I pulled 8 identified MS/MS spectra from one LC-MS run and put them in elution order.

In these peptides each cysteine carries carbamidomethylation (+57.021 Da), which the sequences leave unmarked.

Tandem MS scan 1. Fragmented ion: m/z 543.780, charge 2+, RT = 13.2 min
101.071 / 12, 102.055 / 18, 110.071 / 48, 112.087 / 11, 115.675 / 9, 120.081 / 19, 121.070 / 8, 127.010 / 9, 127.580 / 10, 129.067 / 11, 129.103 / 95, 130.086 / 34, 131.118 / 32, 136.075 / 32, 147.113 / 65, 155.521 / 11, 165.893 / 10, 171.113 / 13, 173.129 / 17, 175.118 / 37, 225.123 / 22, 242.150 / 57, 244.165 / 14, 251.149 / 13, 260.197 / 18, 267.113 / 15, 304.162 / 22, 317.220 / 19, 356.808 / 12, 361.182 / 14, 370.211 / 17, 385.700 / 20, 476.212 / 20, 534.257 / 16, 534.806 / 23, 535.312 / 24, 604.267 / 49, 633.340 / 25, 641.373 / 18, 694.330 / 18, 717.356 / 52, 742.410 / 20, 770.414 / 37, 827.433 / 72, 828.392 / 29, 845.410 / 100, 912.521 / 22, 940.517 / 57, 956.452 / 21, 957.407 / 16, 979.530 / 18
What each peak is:
mz,ion
101.07,immonium Q
102.06,immonium E
112.09,immonium R-NH3
175.12,y1
225.12,b2-NH3
242.15,b2
361.18,y3
370.21,b3
476.21,y4
604.27,y5
717.36,y6
828.39,y7-NH3
845.41,y7
956.45,y8-NH3
ID: LQQLQDEGR
Reliability: 99%
Formula: C44H75N15O17 | Share of listed intensity explained: 33% | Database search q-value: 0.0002 | Species: Vibrio cholerae | Observed mass: 1085.545 Da

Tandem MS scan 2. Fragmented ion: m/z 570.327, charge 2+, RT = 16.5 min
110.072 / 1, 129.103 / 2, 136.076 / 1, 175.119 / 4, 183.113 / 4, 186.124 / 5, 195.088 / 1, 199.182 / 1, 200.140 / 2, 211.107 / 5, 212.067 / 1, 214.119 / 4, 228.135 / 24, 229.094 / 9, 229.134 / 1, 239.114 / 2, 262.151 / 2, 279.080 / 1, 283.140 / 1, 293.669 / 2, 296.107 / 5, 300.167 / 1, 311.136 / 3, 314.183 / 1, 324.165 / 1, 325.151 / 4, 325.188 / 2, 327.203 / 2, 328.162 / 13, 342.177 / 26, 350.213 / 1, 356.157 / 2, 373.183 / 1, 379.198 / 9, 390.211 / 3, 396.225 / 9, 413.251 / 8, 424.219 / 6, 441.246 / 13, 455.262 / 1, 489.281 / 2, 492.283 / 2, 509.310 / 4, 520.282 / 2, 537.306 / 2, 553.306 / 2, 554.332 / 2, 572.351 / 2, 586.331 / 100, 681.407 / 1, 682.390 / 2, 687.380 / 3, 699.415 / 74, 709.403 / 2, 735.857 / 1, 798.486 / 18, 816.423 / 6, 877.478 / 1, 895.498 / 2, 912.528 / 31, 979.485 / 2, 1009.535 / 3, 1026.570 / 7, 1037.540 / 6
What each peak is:
mz,ion
175.12,y1
186.12,internal NV-CO
200.14,a2
211.11,b2-NH3
214.12,internal NV
228.14,b2
229.09,internal NN
262.15,y2
293.67,y5^2
314.18,a3
324.17,b3-H2O
325.15,b3-NH3
325.19,internal PVQ
327.20,internal NVL
328.16,internal NNV
342.18,b3
350.21,y6^2
373.18,y3-NH3
390.21,y3
413.25,a4
424.22,b4-NH3
441.25,b4
489.28,y4
537.31,b5-NH3
554.33,b5
586.33,y5
681.41,y6-H2O
682.39,y6-NH3
699.42,y6
798.49,y7
895.50,y8-NH3
912.53,y8
1009.54,y9-NH3
1026.57,y9
ID: INNVLPVQSR
Reliability: 90%
Formula: C49H86N16O15 | Share of listed intensity explained: 82% | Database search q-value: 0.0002 | Species: Vibrio cholerae | Observed mass: 1138.639 Da

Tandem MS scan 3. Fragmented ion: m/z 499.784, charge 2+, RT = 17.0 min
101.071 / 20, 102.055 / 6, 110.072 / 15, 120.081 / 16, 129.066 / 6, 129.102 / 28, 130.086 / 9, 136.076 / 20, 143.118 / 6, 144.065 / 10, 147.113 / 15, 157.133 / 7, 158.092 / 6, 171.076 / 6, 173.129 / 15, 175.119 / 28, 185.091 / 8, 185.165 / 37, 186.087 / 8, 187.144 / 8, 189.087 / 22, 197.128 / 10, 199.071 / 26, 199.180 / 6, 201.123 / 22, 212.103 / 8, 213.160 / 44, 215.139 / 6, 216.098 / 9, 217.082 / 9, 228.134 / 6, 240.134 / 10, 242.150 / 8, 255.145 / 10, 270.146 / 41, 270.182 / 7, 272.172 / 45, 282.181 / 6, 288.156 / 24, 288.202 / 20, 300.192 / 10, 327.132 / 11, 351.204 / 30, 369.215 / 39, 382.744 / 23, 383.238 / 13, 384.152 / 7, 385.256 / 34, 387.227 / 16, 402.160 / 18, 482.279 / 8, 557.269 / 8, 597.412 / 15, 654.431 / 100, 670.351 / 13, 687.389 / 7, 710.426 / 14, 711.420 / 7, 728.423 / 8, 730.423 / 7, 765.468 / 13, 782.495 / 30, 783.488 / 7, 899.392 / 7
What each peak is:
mz,ion
101.07,immonium Q
158.09,y1-NH3
175.12,y1
189.09,a2
199.07,b2-H2O
217.08,b2
255.15,y2-NH3
270.18,internal GVI
272.17,y2
327.13,b3-H2O
383.24,y7-NH3^2
384.15,b4-H2O
385.26,y3
402.16,b4
597.41,y5
654.43,y6
765.47,y7-NH3
782.50,y7
ID: DTQGVIIPR
Reliability: 99%
Formula: C43H75N13O14 | Share of listed intensity explained: 39% | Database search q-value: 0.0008 | Species: Vibrio cholerae | Observed mass: 997.553 Da

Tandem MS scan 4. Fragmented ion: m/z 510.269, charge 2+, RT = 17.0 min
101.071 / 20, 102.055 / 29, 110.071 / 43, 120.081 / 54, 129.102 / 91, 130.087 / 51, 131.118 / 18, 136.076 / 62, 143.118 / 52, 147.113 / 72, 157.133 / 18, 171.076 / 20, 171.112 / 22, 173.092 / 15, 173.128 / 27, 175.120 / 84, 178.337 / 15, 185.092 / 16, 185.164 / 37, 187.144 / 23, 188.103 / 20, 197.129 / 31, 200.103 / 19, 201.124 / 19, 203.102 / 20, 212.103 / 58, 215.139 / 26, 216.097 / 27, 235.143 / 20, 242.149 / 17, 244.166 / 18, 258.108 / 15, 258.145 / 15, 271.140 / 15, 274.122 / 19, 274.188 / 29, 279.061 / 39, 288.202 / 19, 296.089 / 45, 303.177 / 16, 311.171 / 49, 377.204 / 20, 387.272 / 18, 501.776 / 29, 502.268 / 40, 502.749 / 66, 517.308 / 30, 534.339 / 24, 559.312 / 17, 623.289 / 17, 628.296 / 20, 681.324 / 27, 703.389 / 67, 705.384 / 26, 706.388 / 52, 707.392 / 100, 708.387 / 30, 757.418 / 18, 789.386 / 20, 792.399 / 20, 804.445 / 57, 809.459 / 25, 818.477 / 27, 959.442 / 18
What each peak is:
mz,ion
101.07,immonium Q
175.12,y1
188.10,a2
216.10,b2
303.18,y2
517.31,y4
703.39,y5
804.45,y6
ID: NTTWTLQR
Reliability: 90%
Formula: C44H70N14O14 | Share of listed intensity explained: 15% | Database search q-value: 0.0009 | Species: Vibrio cholerae | Observed mass: 1018.523 Da

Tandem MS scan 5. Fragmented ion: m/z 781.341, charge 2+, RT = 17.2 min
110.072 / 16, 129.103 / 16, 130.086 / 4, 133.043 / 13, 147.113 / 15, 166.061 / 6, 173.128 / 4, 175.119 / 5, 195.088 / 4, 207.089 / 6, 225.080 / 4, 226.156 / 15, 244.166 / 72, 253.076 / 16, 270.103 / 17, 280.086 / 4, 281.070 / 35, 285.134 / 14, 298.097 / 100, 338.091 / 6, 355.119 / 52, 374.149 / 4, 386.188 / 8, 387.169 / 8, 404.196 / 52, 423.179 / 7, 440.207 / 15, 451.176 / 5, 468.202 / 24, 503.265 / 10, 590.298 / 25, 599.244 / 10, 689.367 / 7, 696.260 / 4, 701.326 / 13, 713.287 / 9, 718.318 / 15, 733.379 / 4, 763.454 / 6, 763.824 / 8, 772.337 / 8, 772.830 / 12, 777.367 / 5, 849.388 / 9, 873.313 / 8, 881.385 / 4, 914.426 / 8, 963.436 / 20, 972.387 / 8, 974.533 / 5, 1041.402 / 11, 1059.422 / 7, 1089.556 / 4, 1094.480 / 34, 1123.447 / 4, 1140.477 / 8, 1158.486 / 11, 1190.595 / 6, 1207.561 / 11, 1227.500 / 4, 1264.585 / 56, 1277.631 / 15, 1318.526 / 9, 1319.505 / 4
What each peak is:
mz,ion
110.07,immonium H
129.10,y1-H2O
130.09,y1-NH3
133.04,a1
147.11,y1
195.09,internal HG
226.16,y2-H2O
244.17,y2
270.10,a2
280.09,b2-H2O
298.10,b2
355.12,b3
374.15,internal NCV
386.19,y3-H2O
387.17,y3-NH3
404.20,y3
440.21,a4
468.20,b4
503.27,y4
590.30,y5
599.24,b5
689.37,y6
696.26,b6-NH3
701.33,y12^2
713.29,b6
772.34,parent-H2O^2
772.83,parent-NH3^2
849.39,y7
873.31,b7
963.44,y8
972.39,b8
1041.40,b9-H2O
1059.42,b9
1094.48,y9
1140.48,b10-H2O
1158.49,b10
1207.56,y10
1264.59,y11
1318.53,b11
ID: CHGIMNCVSVCPK
Reliability: 99%
Formula: C62H104N20O19S4 | Share of listed intensity explained: 78% | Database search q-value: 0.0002 | Species: Vibrio cholerae | Observed mass: 1560.667 Da
Probably mixed in: FHSTDQLSLSAEAR [z=2] - y1 175.12, b2 285.13, y7 733.38, y9 974.53, y10 1089.56, y11 1190.60, y12 1277.63

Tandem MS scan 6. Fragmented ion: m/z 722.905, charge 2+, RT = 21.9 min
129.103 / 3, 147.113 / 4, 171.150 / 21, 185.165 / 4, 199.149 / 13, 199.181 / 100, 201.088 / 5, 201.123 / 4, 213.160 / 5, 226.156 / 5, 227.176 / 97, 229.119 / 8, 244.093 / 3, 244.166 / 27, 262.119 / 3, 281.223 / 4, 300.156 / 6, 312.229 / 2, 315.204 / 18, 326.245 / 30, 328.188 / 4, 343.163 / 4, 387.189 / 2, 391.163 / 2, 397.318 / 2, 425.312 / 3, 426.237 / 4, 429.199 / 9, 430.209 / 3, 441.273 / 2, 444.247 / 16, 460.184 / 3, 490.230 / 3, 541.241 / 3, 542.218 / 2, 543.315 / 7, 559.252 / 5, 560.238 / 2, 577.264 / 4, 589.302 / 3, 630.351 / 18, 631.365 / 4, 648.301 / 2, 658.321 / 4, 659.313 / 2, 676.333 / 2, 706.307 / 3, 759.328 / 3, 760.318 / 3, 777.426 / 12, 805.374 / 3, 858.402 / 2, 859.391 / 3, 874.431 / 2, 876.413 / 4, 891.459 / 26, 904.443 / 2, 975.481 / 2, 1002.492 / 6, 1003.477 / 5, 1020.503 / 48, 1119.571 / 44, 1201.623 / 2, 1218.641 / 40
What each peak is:
mz,ion
129.10,y1-H2O
147.11,y1
185.17,internal IV-CO
199.18,a2
201.09,internal EA
201.12,internal VE-CO
213.16,internal IV
226.16,y2-H2O
227.18,b2
229.12,internal VE
244.09,internal EN
244.17,y2
262.12,internal NF
300.16,internal VEA
312.23,internal IVV
315.20,y3
326.25,b3
328.19,internal VVE
343.16,internal VEN
387.19,internal SVEA
391.16,internal ENF
397.32,a4
425.31,b4
426.24,y4-H2O
441.27,internal IVVE
444.25,y4
490.23,internal VENF
543.32,y5
630.35,y6
874.43,y8-NH3
891.46,y8
1002.49,y9-H2O
1003.48,y9-NH3
1020.50,y9
1119.57,y10
1218.64,y11
ID: LIVVENFSVEAPK
Reliability: 99%
Formula: C67H109N15O20 | Share of listed intensity explained: 82% | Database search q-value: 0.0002 | Species: Vibrio cholerae | Observed mass: 1443.795 Da

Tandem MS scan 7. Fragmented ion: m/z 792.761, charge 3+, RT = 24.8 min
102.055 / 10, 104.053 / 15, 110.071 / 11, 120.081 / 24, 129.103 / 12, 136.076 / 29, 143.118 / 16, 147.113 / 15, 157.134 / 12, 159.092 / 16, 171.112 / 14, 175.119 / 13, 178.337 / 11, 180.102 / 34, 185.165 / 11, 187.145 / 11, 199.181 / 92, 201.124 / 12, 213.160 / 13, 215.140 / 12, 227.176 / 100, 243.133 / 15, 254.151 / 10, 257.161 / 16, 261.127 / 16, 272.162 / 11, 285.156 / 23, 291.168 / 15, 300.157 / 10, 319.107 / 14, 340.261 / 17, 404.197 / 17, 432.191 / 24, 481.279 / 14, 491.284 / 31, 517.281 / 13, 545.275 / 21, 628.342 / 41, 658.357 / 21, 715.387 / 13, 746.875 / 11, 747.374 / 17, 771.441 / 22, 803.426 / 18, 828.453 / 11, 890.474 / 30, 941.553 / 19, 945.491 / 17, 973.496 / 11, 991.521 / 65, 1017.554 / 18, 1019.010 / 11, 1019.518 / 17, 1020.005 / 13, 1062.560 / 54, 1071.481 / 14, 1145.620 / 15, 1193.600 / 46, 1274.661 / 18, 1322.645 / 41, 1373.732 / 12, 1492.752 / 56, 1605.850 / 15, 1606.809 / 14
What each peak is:
mz,ion
102.06,immonium E
104.05,immonium M
110.07,immonium H
129.10,y1-H2O
136.08,immonium Y
143.12,internal GI-CO
147.11,y1
171.11,internal GI
199.18,a2
201.12,internal TV
215.14,internal LE-CO
227.18,b2
243.13,internal LE
254.15,internal ATV-H2O
261.13,internal IM(ox)
272.16,internal ATV
285.16,internal GGGI
291.17,y3
300.16,internal GLE
319.11,internal M(ox)GGG
340.26,b3
491.28,y5
628.34,y6
658.36,b7
746.88,y14^2
747.37,y14^2 13C
771.44,b8
803.43,y15^2
890.47,y8
941.55,b10
945.49,y19^2
991.52,y9
1019.01,y20^2
1019.52,y20^2 13C
1062.56,y10
1193.60,y11
1322.65,y12
1492.75,y14
1605.85,y15
ID: LLIM(ox)GGGIIGLEMATVYHSLGSK
Reliability: 99%
Formula: C106H178N26O31S2 | Share of listed intensity explained: 72% | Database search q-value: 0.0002 | Species: Vibrio cholerae | Observed mass: 2375.261 Da

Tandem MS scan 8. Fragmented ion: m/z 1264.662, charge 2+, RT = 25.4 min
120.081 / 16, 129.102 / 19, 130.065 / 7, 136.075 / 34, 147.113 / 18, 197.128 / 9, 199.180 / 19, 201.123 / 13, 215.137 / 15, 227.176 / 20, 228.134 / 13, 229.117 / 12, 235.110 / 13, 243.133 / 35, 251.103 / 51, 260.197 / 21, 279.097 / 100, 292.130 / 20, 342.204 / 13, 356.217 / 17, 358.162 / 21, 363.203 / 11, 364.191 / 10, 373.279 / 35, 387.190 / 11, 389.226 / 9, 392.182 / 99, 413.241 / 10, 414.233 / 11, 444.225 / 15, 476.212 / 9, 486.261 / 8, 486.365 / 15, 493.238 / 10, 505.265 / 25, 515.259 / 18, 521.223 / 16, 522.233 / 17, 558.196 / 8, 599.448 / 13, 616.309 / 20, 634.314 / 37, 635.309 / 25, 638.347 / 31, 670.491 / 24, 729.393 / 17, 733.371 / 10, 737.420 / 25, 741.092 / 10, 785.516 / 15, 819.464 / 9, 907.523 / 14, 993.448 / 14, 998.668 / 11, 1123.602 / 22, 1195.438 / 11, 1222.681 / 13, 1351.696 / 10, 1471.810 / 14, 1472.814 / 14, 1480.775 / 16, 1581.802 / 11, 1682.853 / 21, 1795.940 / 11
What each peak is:
mz,ion
120.08,immonium F
129.10,y1-H2O
136.08,immonium Y
147.11,y1
228.13,internal GVA
235.11,b2
292.13,b3
358.16,internal EEV
387.19,internal VSEA
444.23,b5-H2O
515.26,b6-H2O
616.31,b7-H2O
634.31,b7
638.35,y5
729.39,b8-H2O
737.42,y6
819.46,y7-NH3
907.52,y8
1123.60,y10
1222.68,y11
1351.70,y12
1480.78,y13
1581.80,y14
1682.85,y15
ID: SFGVAATLVTTEEVSEAVVYNLTK
Reliability: 98%
Formula: C113H182N26O39 | Share of listed intensity explained: 36% | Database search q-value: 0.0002 | Species: Vibrio cholerae | Observed mass: 2527.309 Da
Probably mixed in: DYILEVEEGSDM(ox)MVLDALILLK [z=2] - y2 260.20, b2 279.10, y3 373.28, b3 392.18, y4 486.37, b4 505.27, y5 599.45, y6 670.49, y7 785.52

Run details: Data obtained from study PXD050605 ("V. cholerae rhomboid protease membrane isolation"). The sample was obtained from Vibrio cholerae O1 biovar El Tor str. N16961. Recorded for this sample: strain: N16961; material: membrane fraction; fraction: gel band 10. The peptides result from digestion with trypsin. MS/MS acquired on Orbitrap Fusion Lumos.